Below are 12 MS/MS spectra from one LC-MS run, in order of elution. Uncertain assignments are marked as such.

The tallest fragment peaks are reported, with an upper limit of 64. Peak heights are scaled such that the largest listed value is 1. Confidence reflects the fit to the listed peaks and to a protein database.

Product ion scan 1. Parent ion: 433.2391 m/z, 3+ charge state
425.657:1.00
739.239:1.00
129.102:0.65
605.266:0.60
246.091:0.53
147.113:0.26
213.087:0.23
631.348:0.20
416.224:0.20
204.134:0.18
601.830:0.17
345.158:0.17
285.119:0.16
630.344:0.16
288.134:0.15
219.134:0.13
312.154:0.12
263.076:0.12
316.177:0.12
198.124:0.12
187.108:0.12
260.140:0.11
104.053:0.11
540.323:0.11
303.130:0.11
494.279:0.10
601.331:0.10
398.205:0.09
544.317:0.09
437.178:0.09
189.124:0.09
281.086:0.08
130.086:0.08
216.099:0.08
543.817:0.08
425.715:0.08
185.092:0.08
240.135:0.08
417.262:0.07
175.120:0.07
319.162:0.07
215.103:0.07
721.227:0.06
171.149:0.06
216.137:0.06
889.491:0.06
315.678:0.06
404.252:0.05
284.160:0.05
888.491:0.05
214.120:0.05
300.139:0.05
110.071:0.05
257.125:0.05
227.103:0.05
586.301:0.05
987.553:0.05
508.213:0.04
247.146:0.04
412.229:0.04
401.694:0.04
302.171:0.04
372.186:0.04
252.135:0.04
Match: PDVVEKPEVGTK [high]
Calculated monoisotopic mass: 1296.6925 Da
Precursor error: +2.3 ppm
Peak identities: y1-H2O 129.102 | y1-NH3 130.086 | y1 147.113 | a2 185.092 | b2 213.087 | a3 284.160 | b3 312.154 | y6^2 315.678 | y4 404.252 | y6 630.344

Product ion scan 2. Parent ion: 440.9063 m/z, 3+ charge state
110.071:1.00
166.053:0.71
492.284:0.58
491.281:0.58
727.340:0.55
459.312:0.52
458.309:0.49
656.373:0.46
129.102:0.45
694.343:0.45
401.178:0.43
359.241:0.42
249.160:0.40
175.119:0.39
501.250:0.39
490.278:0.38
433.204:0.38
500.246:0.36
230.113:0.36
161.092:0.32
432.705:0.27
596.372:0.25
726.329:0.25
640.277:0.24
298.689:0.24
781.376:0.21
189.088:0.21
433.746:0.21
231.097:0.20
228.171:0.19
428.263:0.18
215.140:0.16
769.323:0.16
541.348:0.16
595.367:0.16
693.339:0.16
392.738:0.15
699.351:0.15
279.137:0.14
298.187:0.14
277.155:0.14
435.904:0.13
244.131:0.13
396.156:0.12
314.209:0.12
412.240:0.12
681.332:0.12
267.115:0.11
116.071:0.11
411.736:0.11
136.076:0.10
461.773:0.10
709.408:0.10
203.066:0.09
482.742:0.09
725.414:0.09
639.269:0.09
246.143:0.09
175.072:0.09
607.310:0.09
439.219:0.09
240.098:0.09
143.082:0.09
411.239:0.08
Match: REDVPEHVIAR [very high]
Calculated monoisotopic mass: 1319.6946 Da
Precursor error: +1.9 ppm
Peak identities: immonium H 110.071 | y1 175.119 | y5^2 298.187 | y3 359.241 | b3 401.178 | y7^2 411.239 | y4 458.309 | b4 500.246 | y5 595.367

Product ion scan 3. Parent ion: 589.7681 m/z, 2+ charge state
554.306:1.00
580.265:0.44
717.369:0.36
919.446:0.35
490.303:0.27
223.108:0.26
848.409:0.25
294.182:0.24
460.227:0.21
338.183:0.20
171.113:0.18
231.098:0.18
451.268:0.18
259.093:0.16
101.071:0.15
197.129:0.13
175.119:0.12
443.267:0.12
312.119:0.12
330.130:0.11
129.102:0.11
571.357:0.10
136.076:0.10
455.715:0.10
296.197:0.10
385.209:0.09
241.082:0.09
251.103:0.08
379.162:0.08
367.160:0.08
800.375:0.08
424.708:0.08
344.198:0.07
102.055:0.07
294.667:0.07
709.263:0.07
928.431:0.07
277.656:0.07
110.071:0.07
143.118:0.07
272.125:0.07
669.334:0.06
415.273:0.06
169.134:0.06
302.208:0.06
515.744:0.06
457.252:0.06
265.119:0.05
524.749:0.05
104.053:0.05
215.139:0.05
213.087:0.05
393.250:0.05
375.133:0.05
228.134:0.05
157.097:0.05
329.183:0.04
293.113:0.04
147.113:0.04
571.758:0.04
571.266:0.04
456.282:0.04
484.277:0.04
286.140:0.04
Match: SYQMDPPNAR [very high]
Calculated monoisotopic mass: 1177.5186 Da
Precursor error: +2.6 ppm
Peak identities: immonium Q 101.071 | immonium M 104.053 | immonium Y 136.076 | y1 175.119 | a2 223.108 | b2 251.103 | y5^2 277.656 | internal QMD 375.133 | b3 379.162 | y8-H2O^2 455.715 | y4 457.252 | y5 554.306 | y6 669.334 | y7 800.375 | y8 928.431

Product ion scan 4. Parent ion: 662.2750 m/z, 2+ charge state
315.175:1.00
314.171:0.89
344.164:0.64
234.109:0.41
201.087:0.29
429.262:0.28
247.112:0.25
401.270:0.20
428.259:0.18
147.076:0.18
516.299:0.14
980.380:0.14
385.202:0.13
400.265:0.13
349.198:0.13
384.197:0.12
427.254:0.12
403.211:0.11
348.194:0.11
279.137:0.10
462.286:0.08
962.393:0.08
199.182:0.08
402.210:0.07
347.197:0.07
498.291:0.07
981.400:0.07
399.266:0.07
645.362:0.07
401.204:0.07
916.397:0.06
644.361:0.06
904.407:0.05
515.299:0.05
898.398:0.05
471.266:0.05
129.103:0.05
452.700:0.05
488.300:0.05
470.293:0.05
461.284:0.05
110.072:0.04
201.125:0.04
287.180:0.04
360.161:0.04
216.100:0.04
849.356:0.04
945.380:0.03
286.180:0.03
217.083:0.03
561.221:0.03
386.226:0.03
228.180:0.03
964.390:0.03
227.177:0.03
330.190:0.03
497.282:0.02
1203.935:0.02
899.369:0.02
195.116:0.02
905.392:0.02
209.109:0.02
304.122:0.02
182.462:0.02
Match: EKDTGM[+15.9949]GGGMPPM [moderate] / EKDTGMGGGM[+15.9949]PPM [very low]
Same sequence; the site is what is uncertain.
Peak identities (first sequence): y2 247.112 | y3 344.164 | b9 849.356 | b10 980.380

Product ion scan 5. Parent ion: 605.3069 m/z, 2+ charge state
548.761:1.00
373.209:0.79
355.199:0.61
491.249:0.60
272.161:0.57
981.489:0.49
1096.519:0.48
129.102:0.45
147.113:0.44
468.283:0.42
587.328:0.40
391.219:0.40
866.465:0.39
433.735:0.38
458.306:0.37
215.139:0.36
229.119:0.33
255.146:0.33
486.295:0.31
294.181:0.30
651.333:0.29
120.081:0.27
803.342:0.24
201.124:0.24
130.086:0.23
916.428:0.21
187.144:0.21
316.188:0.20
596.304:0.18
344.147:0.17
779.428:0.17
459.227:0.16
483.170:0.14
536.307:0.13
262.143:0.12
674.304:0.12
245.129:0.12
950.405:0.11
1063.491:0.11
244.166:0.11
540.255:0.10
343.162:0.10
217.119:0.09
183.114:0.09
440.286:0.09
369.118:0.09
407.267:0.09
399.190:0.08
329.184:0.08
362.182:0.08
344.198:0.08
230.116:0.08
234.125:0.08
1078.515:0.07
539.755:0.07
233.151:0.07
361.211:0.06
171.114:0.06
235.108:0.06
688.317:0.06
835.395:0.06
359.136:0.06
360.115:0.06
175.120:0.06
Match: LDDSKDELFK [very high]
Calculated monoisotopic mass: 1208.5925 Da
Precursor error: +5.6 ppm
Peak identities: immonium F 120.081 | y1-H2O 129.102 | y1-NH3 130.086 | y1 147.113 | a2 201.124 | b2 229.119 | y2 294.181 | b3 344.147 | y3 407.267 | y7^2 433.735 | y8^2 491.249 | y4 536.307 | y9-H2O^2 539.755 | y9-NH3^2 540.255 | y9^2 548.761 | prec-H2O^2 596.304 | y5 651.333 | b6 674.304 | y6 779.428 | b7 803.342 | y7 866.465 | b8 916.428 | y8 981.489 | b9 1063.491 | y9-H2O 1078.515 | y9 1096.519

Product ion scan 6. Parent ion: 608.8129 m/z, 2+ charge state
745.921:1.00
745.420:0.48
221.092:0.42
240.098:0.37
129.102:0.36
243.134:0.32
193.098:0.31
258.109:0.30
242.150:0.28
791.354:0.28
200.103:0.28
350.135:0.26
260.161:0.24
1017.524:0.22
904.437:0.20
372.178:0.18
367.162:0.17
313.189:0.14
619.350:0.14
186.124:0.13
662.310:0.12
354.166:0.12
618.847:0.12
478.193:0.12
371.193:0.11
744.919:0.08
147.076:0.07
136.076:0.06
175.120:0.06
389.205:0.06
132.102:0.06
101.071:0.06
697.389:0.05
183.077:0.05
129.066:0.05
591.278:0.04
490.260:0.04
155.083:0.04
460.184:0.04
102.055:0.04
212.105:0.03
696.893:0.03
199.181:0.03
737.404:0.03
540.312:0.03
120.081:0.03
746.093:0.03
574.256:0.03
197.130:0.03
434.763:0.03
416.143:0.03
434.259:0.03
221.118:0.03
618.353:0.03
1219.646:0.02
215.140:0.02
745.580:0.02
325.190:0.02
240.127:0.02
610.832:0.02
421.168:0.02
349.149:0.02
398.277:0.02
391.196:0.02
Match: AQLIEGDVTDR [very high]
Calculated monoisotopic mass: 1215.6095 Da
Precursor error: +1.4 ppm
Peak identities: immonium Q 101.071 | immonium E 102.055 | y1 175.120 | b2-NH3 183.077 | b2 200.103 | b3 313.189 | y3 391.196 | y4 490.260 | y6 662.310 | y7 791.354 | y8 904.437 | y9 1017.524

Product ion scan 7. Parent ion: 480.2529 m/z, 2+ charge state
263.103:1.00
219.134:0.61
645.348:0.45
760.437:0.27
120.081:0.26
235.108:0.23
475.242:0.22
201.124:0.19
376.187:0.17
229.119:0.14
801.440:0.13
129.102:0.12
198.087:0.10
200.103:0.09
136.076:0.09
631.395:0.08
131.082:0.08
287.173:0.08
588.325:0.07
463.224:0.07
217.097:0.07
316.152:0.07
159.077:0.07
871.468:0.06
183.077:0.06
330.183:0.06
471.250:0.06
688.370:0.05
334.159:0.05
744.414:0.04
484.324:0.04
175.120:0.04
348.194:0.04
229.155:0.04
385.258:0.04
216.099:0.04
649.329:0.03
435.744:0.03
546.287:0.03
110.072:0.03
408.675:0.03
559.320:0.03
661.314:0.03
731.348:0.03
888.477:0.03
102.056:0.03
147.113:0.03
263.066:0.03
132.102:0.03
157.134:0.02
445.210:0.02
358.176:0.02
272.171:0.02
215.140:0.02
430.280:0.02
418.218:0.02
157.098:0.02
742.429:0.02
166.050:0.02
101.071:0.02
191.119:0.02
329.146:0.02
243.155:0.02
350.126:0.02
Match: ASGVGIGWGR [high]
Calculated monoisotopic mass: 958.4985 Da
Precursor error: -7.5 ppm
Peak identities: a2 131.082 | b2 159.077 | y1 175.120 | b3-H2O 198.087 | b3 216.099 | y3 418.218 | prec-H2O^2 471.250 | y4 475.242 | y5 588.325 | y6 645.348 | y7 744.414 | y8 801.440 | y9 888.477

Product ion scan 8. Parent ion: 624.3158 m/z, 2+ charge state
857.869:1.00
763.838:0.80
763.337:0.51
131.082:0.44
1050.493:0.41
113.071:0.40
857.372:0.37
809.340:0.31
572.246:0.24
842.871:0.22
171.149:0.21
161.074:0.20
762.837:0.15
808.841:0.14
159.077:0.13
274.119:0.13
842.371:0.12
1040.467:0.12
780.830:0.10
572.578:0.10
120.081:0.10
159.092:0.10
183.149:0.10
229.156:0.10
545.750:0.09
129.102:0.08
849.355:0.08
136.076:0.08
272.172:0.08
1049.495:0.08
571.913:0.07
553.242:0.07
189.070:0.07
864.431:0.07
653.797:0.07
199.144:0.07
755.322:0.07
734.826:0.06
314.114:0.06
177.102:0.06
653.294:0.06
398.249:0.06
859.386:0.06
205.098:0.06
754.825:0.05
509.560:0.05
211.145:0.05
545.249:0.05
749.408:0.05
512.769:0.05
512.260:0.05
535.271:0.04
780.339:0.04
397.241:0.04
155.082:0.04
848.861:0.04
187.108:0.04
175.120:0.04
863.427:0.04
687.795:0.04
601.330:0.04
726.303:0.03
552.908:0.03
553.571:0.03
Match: VVGEDFSELPR [high]
Calculated monoisotopic mass: 1246.6194 Da
Precursor error: -1.9 ppm
Peak identities: immonium F 120.081 | a2 171.149 | y1 175.120 | b2 199.144 | y2 272.172 | y5 601.330 | y7 863.427 | y9 1049.495

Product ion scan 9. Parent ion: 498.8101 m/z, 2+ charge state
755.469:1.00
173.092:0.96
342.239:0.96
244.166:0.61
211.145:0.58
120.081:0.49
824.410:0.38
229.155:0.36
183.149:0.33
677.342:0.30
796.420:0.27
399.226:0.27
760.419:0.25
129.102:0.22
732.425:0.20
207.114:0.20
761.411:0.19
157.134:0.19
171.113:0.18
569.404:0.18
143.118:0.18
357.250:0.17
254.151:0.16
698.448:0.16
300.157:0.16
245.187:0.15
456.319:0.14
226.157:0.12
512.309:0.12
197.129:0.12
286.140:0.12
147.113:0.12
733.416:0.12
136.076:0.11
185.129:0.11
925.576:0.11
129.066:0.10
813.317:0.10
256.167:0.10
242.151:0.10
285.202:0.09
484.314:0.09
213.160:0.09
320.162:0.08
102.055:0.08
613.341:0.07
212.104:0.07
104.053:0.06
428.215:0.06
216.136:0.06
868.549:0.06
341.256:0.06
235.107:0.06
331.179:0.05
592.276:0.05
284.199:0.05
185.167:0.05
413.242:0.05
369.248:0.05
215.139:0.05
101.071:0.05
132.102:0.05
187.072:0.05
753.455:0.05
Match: AGLGEIVLPK [very high]
Calculated monoisotopic mass: 995.6015 Da
Precursor error: +4.1 ppm
Peak identities: a2 101.071 | immonium E 102.055 | b2 129.066 | y1-H2O 129.102 | y1 147.113 | y2-H2O 226.157 | b3 242.151 | y2 244.166 | y5^2 285.202 | internal LGE 300.157 | y3 357.250 | internal GEIV 399.226 | internal LGEI 413.242 | b5 428.215 | y4 456.319 | y5 569.404 | y6 698.448 | b8 753.455 | y7 755.469 | y8 868.549 | y9 925.576

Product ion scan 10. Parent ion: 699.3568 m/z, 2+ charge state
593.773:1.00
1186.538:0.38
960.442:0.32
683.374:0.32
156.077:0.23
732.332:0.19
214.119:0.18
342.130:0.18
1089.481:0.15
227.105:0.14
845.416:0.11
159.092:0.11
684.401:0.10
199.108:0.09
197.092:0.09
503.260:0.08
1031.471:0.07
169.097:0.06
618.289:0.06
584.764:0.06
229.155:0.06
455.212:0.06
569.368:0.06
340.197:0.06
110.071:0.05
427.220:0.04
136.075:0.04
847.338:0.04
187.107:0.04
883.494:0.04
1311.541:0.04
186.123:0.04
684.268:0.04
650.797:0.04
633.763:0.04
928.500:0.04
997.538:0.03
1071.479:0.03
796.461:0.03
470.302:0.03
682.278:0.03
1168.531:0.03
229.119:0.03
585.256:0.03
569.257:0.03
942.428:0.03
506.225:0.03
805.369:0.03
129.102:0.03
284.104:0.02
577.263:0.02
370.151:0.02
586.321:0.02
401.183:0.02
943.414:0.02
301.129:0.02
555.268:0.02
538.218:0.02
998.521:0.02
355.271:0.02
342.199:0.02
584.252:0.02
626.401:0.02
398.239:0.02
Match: DVWNSLPPDVQK [high]
Calculated monoisotopic mass: 1396.6987 Da
Precursor error: +0.3 ppm
Peak identities: y1-H2O 129.102 | immonium W 159.092 | a2 187.107 | b2-H2O 197.092 | b3 401.183 | b5-H2O 584.252 | y5 586.321 | y6 683.374 | y7 796.461 | y8 883.494 | y9 997.538

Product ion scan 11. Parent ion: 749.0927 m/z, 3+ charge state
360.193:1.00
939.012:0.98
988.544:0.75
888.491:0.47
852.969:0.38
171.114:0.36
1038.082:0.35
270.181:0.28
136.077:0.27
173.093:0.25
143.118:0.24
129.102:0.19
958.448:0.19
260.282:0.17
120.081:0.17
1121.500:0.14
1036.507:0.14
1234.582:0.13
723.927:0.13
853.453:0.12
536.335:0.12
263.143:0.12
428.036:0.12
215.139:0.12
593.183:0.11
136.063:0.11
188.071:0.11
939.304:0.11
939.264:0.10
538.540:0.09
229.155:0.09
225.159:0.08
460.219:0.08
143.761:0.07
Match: AVVVTAEEFIDIVREKGLTR [high]
Calculated monoisotopic mass: 2244.2478 Da
Precursor error: +3.8 ppm
Peak identities: immonium F 120.081 | a2 143.118 | b2 171.114 | internal TA 173.093 | internal LT 215.139 | b3 270.181 | y9^2 536.335 | y12^2 723.927 | y14^2 852.969 | y15^2 888.491 | y16^2 939.012 | y17^2 988.544 | y18^2 1038.082

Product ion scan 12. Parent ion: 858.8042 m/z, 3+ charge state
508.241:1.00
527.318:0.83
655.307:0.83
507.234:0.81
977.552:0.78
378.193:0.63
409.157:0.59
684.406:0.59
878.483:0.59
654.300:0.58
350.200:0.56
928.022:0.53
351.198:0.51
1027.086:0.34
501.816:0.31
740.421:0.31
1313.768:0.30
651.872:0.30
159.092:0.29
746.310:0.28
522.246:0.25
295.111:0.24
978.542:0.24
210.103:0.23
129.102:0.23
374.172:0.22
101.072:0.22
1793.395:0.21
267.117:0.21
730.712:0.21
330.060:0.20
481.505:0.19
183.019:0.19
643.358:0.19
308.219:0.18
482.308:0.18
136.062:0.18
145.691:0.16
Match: MYNIVVVGASGAVGQEILKVLEER [high]
Calculated monoisotopic mass: 2573.3887 Da
Precursor error: +0.8 ppm
Peak identities: immonium Q 101.072 | a2 267.117 | b2 295.111 | b3 409.157 | b4 522.246 | y17^2 878.483 | y18^2 928.022 | y19^2 977.552 | y20^2 1027.086 | y11 1313.768

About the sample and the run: The sample: organism: Desulfofundulus kuznetsovii; strain: TPOSR; material: cells; genotype: wild type; treatment: electron donor: butanol; dose: 5 mM; medium: sulfate basal medium with cobalt and vitamin B12; time: mid-exponential phase; setting: 55 °C. The digesting enzyme was trypsin. Measured on Orbitrap Exploris 480 (HCD).